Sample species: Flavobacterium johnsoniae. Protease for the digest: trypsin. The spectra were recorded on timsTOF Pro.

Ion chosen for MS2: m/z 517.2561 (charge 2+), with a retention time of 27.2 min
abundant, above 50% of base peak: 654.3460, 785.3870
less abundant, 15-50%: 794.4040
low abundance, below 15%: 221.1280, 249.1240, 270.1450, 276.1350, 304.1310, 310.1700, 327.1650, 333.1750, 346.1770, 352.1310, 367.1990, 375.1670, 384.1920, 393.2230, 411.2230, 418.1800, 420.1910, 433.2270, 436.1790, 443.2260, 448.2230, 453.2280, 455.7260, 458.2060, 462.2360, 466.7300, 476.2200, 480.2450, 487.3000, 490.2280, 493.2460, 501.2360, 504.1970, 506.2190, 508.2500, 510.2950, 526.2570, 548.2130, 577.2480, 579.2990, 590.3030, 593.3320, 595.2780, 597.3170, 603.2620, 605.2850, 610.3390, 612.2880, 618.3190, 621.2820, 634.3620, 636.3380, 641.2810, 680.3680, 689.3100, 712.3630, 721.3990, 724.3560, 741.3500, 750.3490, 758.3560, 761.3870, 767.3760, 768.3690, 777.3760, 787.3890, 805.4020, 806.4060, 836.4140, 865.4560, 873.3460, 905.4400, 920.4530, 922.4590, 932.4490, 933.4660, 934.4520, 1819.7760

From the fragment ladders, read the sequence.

Since the precursor at m/z 517.2561 has charge 2+, its neutral mass is 1032.498 Da.

y series from the C-terminal end, starting value H2O + H+ (19.018):
y2 310.1700: +291.1522 = possibly K + Y
y3 411.2230: +101.0530 = T
y4 510.2950: +99.0720 = V
y5 597.3170: +87.0220 = S
y6 654.3460: +57.0290 = G
y7 785.3870: +131.0410 = M
y8 932.4490: +147.0620 = F
The whole peptide (MH+) lies 101.06 above the last y ion, matching T

Putting the steps together: TFMGSVT[291.1522 Da]. This is not a full sequence.

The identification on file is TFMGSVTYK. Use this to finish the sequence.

The gap of 291.1522 is YK, calculated 291.158.
Total: 1032.495 Da calculated, 1032.498 Da from the precursor.

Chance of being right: 99%
Peak assignments: {"a2": 221.1280, "b2": 249.1240, "y2": 310.1700, "internal MGSV": 375.1670, "y7-H2O^2": 384.1920, "y3": 411.2230, "y8^2": 466.7300, "precursor-H2O^2": 508.2500, "y4": 510.2950, "y5": 597.3170, "b6-H2O": 605.2850, "y6-H2O": 636.3380, "y6": 654.3460, "y7-H2O": 767.3760, "y7-NH3": 768.3690, "y7": 785.3870, "y8": 932.4490}